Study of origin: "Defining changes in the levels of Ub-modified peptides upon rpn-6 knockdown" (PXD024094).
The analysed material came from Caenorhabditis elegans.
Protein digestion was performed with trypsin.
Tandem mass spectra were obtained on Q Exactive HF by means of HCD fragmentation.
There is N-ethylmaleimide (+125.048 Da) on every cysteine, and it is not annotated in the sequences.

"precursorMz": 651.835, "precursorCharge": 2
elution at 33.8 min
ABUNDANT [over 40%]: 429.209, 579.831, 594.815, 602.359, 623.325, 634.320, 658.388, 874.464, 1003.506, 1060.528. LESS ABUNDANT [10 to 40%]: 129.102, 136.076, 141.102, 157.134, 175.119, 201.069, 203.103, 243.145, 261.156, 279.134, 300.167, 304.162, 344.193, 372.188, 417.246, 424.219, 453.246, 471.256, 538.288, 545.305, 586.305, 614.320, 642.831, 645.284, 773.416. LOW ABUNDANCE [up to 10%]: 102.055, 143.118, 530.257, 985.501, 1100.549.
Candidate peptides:
  K(gg)GETDLQLER (prob. 99%)
Matched intensity: 45%
Bonds covered: 9 of 9
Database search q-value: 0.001
Protein: Tubulin beta-2 chain (tbb-2, P52275)
Protein's organism: Caenorhabditis elegans
Measured neutral mass: 1301.655 Da
Cleavage: one end was not made by the enzyme
Order not fixed by the main ion series: none
Matched peaks: imm. E (102.055), y1 (175.119), b2 (300.167), y2 (304.162), y3 (417.246), b3 (429.209), b4 (530.257), y4 (545.305), parent-H2O++ (642.831), b5 (645.284), y5 (658.388), y6 (773.416), y7 (874.464), y8-H2O (985.501), y8 (1003.506), y9 (1060.528)